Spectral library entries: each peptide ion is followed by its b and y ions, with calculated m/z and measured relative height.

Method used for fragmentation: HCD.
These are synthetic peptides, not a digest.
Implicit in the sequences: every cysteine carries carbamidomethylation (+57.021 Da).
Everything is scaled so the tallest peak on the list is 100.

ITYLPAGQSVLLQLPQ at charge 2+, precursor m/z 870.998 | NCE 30
147.076 10 y1+
215.139 1 b2+
244.129 100 y2+
357.213 9 y3+
378.202 5 b3+
485.272 1 y4+
491.286 3 b4+
659.376 1 b6+
844.456 2 b8+
1030.557 3 b10+
1143.641 3 b11+
1256.725 1 b12+
1384.783 2 b13+
1497.868 1 b14+

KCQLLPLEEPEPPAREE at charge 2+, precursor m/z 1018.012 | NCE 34
289.133 25 b2+
417.191 13 b3+
433.204 3 y3+
504.241 2 y4+
530.276 28 b4+
601.294 6 y5+
643.360 50 b5+
696.836 2 y12++
698.347 100 y6+
740.412 2 b6+
827.389 2 y7+
853.496 2 b7+
924.442 38 y8+
982.539 3 b8+
1053.485 16 y9+
1111.582 4 b9+
1182.527 7 y10+
1295.611 4 y11+
1337.677 1 b11+
1392.664 41 y12+

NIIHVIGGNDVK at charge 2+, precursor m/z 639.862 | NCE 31
147.113 29 y1+
228.134 82 b2+
246.181 51 y2+
341.218 26 b3+
469.756 98 y9++
478.277 53 b4+
526.298 64 y10++
577.346 47 b5+
589.294 35 y6+
690.430 22 b6+
702.378 81 y7+
801.446 79 y8+
938.505 100 y9+
1033.542 60 b10+
1051.589 55 y10+
1132.611 17 b11+